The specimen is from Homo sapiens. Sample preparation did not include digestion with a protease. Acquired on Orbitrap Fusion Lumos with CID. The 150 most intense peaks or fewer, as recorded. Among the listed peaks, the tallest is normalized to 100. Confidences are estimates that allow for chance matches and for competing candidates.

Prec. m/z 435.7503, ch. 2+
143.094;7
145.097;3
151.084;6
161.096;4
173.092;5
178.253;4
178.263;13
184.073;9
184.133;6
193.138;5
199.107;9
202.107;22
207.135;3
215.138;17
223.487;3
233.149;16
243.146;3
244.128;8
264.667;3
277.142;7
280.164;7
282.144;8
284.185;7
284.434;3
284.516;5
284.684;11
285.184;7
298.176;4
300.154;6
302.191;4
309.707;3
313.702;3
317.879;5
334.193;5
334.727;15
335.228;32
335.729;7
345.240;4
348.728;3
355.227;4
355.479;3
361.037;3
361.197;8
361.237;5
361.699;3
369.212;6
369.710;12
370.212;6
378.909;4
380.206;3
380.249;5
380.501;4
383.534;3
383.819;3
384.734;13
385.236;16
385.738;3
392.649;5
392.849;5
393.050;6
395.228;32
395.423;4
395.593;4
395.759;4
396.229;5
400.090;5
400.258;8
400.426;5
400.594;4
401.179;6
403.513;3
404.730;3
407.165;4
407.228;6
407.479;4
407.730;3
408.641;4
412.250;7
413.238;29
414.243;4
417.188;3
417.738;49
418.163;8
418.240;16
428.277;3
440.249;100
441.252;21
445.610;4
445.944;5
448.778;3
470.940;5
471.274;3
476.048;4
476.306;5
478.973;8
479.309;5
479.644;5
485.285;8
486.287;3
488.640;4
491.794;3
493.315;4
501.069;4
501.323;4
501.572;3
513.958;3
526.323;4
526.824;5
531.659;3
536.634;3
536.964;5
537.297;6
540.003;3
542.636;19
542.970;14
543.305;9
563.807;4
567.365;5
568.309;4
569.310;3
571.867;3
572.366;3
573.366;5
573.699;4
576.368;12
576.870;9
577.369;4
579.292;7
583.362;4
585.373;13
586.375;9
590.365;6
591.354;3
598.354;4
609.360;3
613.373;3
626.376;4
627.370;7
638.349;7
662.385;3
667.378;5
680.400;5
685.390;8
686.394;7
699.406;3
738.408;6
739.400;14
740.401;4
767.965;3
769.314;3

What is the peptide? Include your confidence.
TAAPVPTTL [0.90] / PGTLAPTTL [0.05]
More than one sequence is compatible with the scan.

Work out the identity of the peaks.
145.097 a2; 173.092 b2; 215.138 y2-H2O; 233.149 y2; 244.128 b3; 280.164 int VPT-H2O; 282.144 int PTT-H2O; 298.176 int VPT; 300.154 int PTT; 334.193 y3; 395.228 int PVPT; 413.238 y4-H2O; 414.243 y4-H2O isotope; 440.249 b5; 441.252 b5 isotope; 537.297 b6; 609.360 y6-H2O; 627.370 y6; 638.349 b7; 680.400 y7-H2O; 739.400 b8; 740.401 b8 isotope
Further peaks fit a co-eluting peptide: TVAPAQVAL, charge 2, m/z 435.26; its peaks: 369.212 b4; 568.309 b6; 598.354 y6; 667.378 b7; 738.408 b8